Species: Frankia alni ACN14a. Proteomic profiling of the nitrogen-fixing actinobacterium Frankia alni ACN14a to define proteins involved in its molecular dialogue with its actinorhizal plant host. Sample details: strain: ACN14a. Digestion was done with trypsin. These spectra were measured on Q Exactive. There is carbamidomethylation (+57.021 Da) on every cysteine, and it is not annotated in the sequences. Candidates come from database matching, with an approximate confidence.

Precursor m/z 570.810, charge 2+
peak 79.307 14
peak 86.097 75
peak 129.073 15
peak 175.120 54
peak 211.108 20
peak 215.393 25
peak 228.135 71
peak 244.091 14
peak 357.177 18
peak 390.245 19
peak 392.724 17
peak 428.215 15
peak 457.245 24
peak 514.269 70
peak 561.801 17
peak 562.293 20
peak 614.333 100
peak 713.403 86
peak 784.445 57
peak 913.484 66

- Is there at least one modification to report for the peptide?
  The answer is no.

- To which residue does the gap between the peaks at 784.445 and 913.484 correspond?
  A residue mass of 129.043, that of glutamate (E), matches the observed gap of 129.039.

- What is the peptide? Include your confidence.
  LNEAVSHSKR (prob. 0.99)

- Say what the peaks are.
  175.120 → y1 +R
390.245 → y3 +SK
614.333 → y5 +SH
713.403 → y6 +V
784.445 → y7 +A
392.724 → y7^2
913.484 → y8 +E
457.245 → y8^2
514.269 → y9^2 +N
228.135 → b2 +LN
357.177 → b3 +E
428.215 → b4 +A
211.108 → b2-NH3
561.801 → precursor-H2O^2
562.293 → precursor-NH3^2
244.091 → int. NE
86.097 → L/I immonium

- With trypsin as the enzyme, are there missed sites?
  The chain stayed uncut after K9, which makes 1.

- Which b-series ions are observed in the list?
  b2, b3 and b4.

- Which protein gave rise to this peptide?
  TIR domain-containing protein (FRAAL0801, Q0RSJ2), residues 447 to 456.